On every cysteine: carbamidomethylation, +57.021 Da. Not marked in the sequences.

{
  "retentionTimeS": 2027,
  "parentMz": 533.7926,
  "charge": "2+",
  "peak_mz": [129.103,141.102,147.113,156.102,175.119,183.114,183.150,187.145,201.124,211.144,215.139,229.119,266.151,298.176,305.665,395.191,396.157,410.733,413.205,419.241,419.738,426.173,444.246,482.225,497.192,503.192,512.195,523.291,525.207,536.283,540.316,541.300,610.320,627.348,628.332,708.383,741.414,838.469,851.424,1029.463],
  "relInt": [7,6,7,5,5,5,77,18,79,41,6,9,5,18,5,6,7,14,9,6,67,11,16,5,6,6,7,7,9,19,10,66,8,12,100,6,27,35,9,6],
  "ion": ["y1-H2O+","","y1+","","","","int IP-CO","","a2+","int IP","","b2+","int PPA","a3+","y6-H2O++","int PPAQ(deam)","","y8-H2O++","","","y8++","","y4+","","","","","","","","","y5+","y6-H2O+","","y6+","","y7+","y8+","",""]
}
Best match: DIPLSPPAQ(deam)K (confidence 0.99)
Monoisotopic mass: 1065.5706 Da; Precursor error: +0.0 ppm; Matched intensity: 77%; Cleavages seen: 6 of 9; Taxon: Homo sapiens; Observed mass: 1065.571 Da; Residues whose order the peaks leave open: D1-I2, P7-Q9

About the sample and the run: The material is from Homo sapiens. Proteins were digested with trypsin. Frag. method: HCD.